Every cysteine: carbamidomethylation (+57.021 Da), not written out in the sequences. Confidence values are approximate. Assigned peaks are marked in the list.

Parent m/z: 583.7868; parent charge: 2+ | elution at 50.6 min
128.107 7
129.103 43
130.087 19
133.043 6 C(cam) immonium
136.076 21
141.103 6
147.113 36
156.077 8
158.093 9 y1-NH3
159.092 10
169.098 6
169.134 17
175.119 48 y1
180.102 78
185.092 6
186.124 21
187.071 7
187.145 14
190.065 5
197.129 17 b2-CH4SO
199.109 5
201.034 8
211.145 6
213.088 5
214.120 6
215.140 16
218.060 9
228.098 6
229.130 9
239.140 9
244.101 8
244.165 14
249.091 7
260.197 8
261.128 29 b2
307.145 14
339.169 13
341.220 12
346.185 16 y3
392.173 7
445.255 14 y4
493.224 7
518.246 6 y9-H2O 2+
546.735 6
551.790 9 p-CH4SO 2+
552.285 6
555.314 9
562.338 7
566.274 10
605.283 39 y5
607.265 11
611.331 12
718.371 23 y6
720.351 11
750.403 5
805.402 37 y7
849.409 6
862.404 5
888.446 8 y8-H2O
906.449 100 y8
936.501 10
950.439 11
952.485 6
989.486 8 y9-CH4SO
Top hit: LM(+15.99)TSLCVGNR (confident, 99%)
Modified residues: oxidation on M2 | Calculated monoisotopic mass: 1165.5584 Da | Error: +0.6 ppm | Explained intensity: 39% | Bonds covered: 7 of 9 | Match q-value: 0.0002 | Organism: Bombyx mori | Order taken from the database: L1-M2, G8-N9

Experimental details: Organism: Bombyx mori. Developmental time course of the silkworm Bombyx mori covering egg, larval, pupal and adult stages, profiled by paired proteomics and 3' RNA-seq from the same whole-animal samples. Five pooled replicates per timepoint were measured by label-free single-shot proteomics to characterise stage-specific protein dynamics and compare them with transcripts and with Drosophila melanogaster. Sample conditions: material: whole animal; time: pupa, day 3 post-pupation; stage: pupa. Digest: trypsin. The fragmentation method was HCD, and the measurements were made on Orbitrap Exploris 480.